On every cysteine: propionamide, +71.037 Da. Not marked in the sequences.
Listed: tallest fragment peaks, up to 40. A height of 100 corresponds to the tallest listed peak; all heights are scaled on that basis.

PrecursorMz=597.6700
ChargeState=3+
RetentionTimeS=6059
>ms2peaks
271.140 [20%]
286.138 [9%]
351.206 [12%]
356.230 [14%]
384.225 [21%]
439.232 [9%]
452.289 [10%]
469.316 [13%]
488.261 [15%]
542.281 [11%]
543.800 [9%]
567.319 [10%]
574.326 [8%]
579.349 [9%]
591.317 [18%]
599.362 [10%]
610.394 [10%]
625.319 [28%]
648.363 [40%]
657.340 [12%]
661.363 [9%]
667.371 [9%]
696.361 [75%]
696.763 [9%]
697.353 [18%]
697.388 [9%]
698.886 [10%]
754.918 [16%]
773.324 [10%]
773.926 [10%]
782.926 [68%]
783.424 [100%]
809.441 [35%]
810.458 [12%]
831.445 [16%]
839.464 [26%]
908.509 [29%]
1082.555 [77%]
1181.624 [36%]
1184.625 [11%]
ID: LLGNVLVCVLAHHFGK
Conf.: highly likely, 90%
Modified residues: only the fixed ones
Precursor error: -8.0 ppm
Matched intensity: 66%
Cleavages seen: 11 of 15
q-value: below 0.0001
From protein: Hemoglobin subunit beta (HBB, P68871)
Organism: Homo sapiens
Precursor neutral mass: 1789.988 Da
Marked peaks: y3 = 351.206; y4 = 488.261; y5 = 625.319; y6 = 696.361; y7 = 809.441; y8 = 908.509; y9 = 1082.555; y10 = 1181.624; y10²⁺ = 591.317; y12²⁺ = 697.388; y14²⁺ = 782.926; y15²⁺ = 839.464; b6 = 610.394; int GNV = 271.140; int LGNV = 384.225; y14²⁺ M+1 = 783.424

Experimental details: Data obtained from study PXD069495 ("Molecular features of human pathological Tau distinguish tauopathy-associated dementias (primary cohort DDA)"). Species sampled: Homo sapiens. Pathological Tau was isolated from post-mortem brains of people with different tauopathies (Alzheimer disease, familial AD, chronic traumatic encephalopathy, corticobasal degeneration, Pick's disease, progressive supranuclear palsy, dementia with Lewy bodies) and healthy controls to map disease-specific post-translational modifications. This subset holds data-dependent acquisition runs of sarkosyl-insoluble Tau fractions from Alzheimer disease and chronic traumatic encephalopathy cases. Enzymatic digestion was performed using trypsin. Acquisition instrument: timsTOF Pro.